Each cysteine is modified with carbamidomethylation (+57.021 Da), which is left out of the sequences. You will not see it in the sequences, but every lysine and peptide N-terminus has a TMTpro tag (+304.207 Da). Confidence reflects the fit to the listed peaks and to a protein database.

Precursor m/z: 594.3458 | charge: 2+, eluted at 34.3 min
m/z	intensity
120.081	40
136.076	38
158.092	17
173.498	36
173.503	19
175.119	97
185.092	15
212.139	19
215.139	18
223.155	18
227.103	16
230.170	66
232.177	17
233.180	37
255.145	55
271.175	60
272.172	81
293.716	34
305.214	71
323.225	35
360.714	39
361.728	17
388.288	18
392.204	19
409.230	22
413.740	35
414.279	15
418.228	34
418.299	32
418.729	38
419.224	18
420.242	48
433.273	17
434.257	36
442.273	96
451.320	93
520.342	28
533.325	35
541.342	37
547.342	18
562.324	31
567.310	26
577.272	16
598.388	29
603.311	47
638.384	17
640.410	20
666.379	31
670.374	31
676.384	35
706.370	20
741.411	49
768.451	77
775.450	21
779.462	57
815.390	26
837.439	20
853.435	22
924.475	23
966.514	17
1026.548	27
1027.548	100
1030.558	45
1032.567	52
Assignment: DFVLHPR
Confidence: 0.99
Modified residues: only the fixed ones
Molecular formula: C49[13C]7H87N13[15N]2O13
Precursor mass error: -1.1 ppm
Intensity explained: 28%
Bonds covered: 6 of 6
Order not fixed by the main ion series: none
Fragment assignments: {"imm(F)": 120.081, "y1-NH3": 158.092, "y1": 175.119, "y2-NH3": 255.145, "y2": 272.172, "cleaved tag": 305.214, "y3-NH3": 392.204, "y3": 409.230, "b1": 420.242, "b2": 567.310, "a3": 638.384, "b3": 666.379, "y6": 768.451, "b4": 779.462}

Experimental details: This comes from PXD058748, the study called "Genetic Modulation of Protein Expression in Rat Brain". The analysed material came from Rattus norvegicus. Recorded for this sample: material: whole brain. The proteins were cleaved with trypsin. Instrument: Orbitrap Fusion; fragmentation: HCD.